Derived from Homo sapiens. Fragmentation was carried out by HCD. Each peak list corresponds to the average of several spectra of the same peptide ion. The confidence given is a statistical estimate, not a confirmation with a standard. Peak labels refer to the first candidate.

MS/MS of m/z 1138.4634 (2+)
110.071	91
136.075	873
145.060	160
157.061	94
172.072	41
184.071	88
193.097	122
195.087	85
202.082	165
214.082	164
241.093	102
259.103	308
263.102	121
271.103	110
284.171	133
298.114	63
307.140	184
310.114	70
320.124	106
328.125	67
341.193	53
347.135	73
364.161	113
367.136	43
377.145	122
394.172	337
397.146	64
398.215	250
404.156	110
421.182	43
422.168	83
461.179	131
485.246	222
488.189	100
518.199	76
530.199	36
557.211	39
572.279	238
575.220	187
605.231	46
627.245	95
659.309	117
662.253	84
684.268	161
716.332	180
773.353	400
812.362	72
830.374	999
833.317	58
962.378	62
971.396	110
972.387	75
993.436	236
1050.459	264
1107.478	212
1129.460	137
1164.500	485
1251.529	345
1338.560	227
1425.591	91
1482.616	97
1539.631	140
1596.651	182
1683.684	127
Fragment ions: 284.171 y2, 341.193 y3, 398.215 y4, 485.246 y5, 572.279 y6, 659.309 y7, 716.332 y8, 773.353 y9, 830.374 y10, 993.436 y11, 1050.459 y12, 1107.478 y13, 1164.500 y14, 1251.529 y15, 1338.560 y16, 1425.591 y17, 1482.616 y18, 1539.631 y19, 1596.651 y20, 1683.684 y21, 971.396 y25²⁺, 172.072 b3, 812.362 y10-H2O, 488.189 b7-H2O, 575.220 b8-H2O, 662.253 b9-H2O, 833.317 b12-H2O, 1129.460 prec-H2O²⁺, 145.060 internal-GS, 184.071 internal-GGS-H2O, 195.087 internal-GH, 202.082 internal-GGS, 259.103 internal-GGGS, 110.071 imm H, 136.075 imm Y
Leading candidate: GGGYGGGSSGGGSSSGGGYGGGSSSGGHK
How sure: 99%
Lower-ranked matches: none found
Formula: C88H130N32O40
Theoretical neutral mass: 2274.9122 Da
Cleavages seen: 22 of 28
Protein: Keratin, type I cytoskeletal 10 (KRT10, P13645)
Protein positions: 539-567
Species: Homo sapiens
Order not fixed by the main ion series: G5-S8, H28-K29